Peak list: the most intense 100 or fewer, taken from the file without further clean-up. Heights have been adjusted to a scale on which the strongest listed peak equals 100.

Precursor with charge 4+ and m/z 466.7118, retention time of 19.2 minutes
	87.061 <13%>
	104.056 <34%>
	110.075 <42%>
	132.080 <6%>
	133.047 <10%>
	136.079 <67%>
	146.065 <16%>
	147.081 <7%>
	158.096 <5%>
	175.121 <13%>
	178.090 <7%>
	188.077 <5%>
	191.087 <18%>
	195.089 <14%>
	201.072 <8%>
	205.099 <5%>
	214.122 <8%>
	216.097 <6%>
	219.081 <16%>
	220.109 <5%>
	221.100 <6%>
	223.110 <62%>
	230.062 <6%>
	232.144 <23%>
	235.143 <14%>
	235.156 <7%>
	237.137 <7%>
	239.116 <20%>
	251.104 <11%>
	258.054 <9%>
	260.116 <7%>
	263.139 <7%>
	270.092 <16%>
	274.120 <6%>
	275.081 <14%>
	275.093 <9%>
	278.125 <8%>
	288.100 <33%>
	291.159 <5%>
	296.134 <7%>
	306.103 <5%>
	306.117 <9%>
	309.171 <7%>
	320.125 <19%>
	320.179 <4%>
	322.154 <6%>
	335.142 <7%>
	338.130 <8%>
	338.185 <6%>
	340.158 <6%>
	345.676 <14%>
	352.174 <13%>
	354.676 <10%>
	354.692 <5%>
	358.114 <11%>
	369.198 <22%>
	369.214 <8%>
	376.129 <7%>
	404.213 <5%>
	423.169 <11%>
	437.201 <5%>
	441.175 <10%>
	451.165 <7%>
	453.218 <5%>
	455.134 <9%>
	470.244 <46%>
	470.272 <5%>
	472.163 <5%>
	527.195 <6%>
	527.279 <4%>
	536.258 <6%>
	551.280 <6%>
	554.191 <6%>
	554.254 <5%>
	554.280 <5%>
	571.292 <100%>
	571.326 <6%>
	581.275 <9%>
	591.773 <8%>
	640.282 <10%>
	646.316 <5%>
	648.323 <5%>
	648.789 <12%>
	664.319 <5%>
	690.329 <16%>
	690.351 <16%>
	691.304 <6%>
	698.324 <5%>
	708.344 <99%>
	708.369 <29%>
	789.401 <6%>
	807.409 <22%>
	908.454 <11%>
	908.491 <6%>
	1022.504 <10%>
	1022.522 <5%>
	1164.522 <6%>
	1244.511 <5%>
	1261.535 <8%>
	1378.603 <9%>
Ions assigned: 175.12 [y1 +R]; 232.14 [y2 +G]; 369.20 [y3 +H]; 470.24 [y4 +T]; 571.29 [y5 +T]; 708.34 [y6 +H]; 354.68 [y6 2+]; 807.41 [y7 +V]; 404.21 [y7 2+]; 908.45 [y8 +T]; 1022.50 [y9 +N]; 591.77 [y10 2+ +C[+57.0215]]; 648.79 [y11 2+ +N]; 698.32 [y12 2+ +V]; 219.08 [b2 +MS]; 306.12 [b3 +S]; 352.17 [y3-NH3]; 453.22 [y4-NH3]; 554.25 [y5-NH3]; 690.35 [y6-H2O]; 345.68 [y6-H2O 2+]; 789.40 [y7-H2O]; 1164.52 [y10-H2O]; 640.28 [y11-NH3 2+]; 1378.60 [y12-NH3]; 201.07 [b2-H2O]; 288.10 [b3-H2O]; 451.17 [b4-H2O]; 191.09 [a2]; 195.09 [internal-HG]; 216.10 [internal-NT]; 235.14 [internal-YV-CO]; 263.14 [internal-YV]; 275.08 [internal-NC[+57.0215]]; 278.13 [internal-THG-H2O]; 296.13 [internal-THG]; 320.13 [internal-SSY-H2O]; 338.13 [internal-SSY]; 340.16 [internal-HTT]; 358.11 [internal-C[+57.0215]NT-H2O]; 376.13 [internal-C[+57.0215]NT]; 437.20 [internal-SSYV]; 104.06 [imm. M]
Likeliest peptide: MSSYVNC[+57.0215]NTVHTTHGR
How sure: 99%
Error: +1.6 ppm
Intensity explained: 55%
Cleavages seen: 14 of 15
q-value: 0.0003
Neutral mass: 1862.818 Da

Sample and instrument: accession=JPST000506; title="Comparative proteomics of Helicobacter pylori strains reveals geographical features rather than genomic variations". Sample details: organism: Helicobacter pylori. Proteolysis was carried out with trypsin.